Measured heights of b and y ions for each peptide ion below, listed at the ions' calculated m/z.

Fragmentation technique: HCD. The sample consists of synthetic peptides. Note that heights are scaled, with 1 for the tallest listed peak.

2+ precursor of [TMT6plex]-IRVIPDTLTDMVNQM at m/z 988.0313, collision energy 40
150.058,0.02 (y1)
278.117,0.02 (y2)
343.254,0.06 (b1)
499.355,0.09 (b2)
512.821,0.12 (b7++)
569.363,0.16 (b8++)
598.424,0.05 (b3)
619.887,0.08 (b9++)
677.401,1.00 (b10++)
711.508,0.10 (b4)
742.921,0.04 (b11++)
923.588,0.27 (b6)
1024.635,0.06 (b7)
1137.719,0.01 (b8)
1353.794,0.19 (b10)
1484.834,0.01 (b11)

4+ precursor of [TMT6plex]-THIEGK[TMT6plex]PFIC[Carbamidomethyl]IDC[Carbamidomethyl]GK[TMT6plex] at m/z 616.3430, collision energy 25
234.642,0.02 (b2++)
291.184,0.04 (b3++)
297.168,0.24 (y3++)
331.218,0.01 (b1)
354.681,0.14 (y4++)
355.705,0.09 (b4++)
375.566,0.09 (b6+++)
376.276,0.12 (y1)
384.216,0.01 (b5++)
407.917,0.02 (b7+++)
411.223,0.10 (y5++)
433.297,0.69 (y2)
456.940,0.27 (b8+++)
468.277,0.13 (b2)
491.238,0.11 (y6++)
494.634,0.39 (b9+++)
547.780,0.02 (y7++)
547.978,0.92 (b10+++)
562.845,0.52 (b6++)
585.672,0.27 (b11+++)
593.328,0.67 (y3)
624.015,0.87 (b12+++)
665.698,0.02 (y13+++)
669.841,0.07 (y9++)
677.358,0.20 (b13+++)
684.906,0.15 (b8++)
696.365,0.03 (b14+++)
708.355,1.00 (y4)
711.385,0.02 (y14+++)
741.448,0.41 (b9++)
821.463,0.61 (b10++)
876.981,0.05 (y11++)
878.005,0.25 (b11++)
935.518,0.24 (b12++)
941.502,0.05 (y12++)
981.469,0.13 (y6)
1094.554,0.02 (y7)
1338.675,0.01 (y9)

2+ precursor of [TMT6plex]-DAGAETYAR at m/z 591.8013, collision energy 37
175.119,1.00 (y1)
246.156,0.08 (y2)
345.197,0.45 (b1)
409.219,0.07 (y3)
416.234,0.13 (b2)
473.256,0.16 (b3)
510.267,0.41 (y4)
544.293,0.41 (b4)
639.310,0.04 (y5)
673.335,0.95 (b5)
710.347,0.06 (y6)
767.368,0.26 (y7)
774.383,0.86 (b6)
838.405,0.97 (y8)
937.446,0.32 (b7)
1008.484,0.21 (b8)

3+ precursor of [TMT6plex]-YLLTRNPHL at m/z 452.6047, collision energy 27
132.102,0.15 (y1)
269.161,0.10 (y2)
366.214,0.06 (y3)
369.206,0.02 (y6++)
393.234,0.07 (b1)
425.748,0.01 (y7++)
438.779,0.13 (b5++)
495.800,0.78 (b6++)
506.318,0.18 (b2)
544.327,1.00 (b7++)
612.856,0.78 (b8++)
619.402,0.06 (b3)
636.358,0.02 (y5)
737.405,0.04 (y6)

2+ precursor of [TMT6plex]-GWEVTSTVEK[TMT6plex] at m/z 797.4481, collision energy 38
287.192,0.39 (b1)
376.276,0.60 (y1)
473.271,0.30 (b2)
505.318,0.39 (y2)
602.314,1.00 (b3)
604.387,0.18 (y3)
701.382,0.43 (b4)
705.434,0.19 (y4)
792.466,0.24 (y5)
802.430,0.26 (b5)
889.462,0.15 (b6)
893.514,0.34 (y6)
990.509,0.16 (b7)
992.583,0.15 (y7)
1089.578,0.09 (b8)
1121.625,0.09 (y8)
1218.620,0.12 (b9)
1307.704,0.04 (y9)

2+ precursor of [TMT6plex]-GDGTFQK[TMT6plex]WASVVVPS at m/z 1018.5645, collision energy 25
203.103,0.04 (y2)
302.171,0.01 (y3)
402.219,0.03 (b2)
689.880,0.01 (b8++)
725.398,0.02 (b9++)
768.914,0.03 (b10++)
818.448,0.12 (b11++)
867.983,0.36 (b12++)
917.517,1.00 (b13++)

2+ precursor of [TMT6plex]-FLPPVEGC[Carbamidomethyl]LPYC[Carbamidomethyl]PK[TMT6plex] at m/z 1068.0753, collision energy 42
376.276,0.12 (y1)
377.239,1.00 (b1)
473.328,0.50 (y2)
490.323,0.34 (b2)
587.375,0.03 (b3)
633.359,0.10 (y3)
726.365,0.03 (y10++)
783.497,0.02 (b5)
796.422,0.02 (y4)
893.475,0.14 (y5)
1006.559,0.01 (y6)
1129.591,0.01 (b8)

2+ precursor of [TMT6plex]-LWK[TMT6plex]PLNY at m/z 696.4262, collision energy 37
182.081,0.05 (y1)
296.124,0.16 (y2)
343.254,1.00 (b1)
409.208,0.01 (y3)
492.326,0.13 (b4++)
506.261,0.29 (y4)
529.334,0.56 (b2)
548.868,0.44 (b5++)
605.889,0.56 (b6++)
863.519,0.42 (y5)
886.591,0.26 (b3)
1049.598,0.37 (y6)

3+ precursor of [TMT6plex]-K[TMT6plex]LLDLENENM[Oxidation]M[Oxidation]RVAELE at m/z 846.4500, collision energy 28
148.060,0.12 (y1)
261.145,0.21 (y2)
294.218,0.03 (b1++)
350.760,0.06 (b2++)
390.187,0.03 (y3)
407.302,0.16 (b3++)
461.224,0.03 (y4)
464.815,1.00 (b4++)
521.357,0.15 (b5++)
585.879,0.37 (b6++)
587.428,0.03 (b1)
642.900,0.15 (b7++)
707.421,0.25 (b8++)
716.394,0.05 (y6)
764.443,0.12 (b9++)
837.960,0.08 (b10++)
863.429,0.04 (y7)
911.478,0.02 (b11++)
928.623,0.05 (b4)
1039.063,0.03 (b13++)
1074.582,0.06 (b14++)
1124.507,0.04 (y9)
1139.103,0.14 (b15++)
1170.750,0.02 (b6)
1195.645,0.03 (b16++)
1253.550,0.02 (y10)
1367.593,0.03 (y11)
1609.720,0.03 (y13)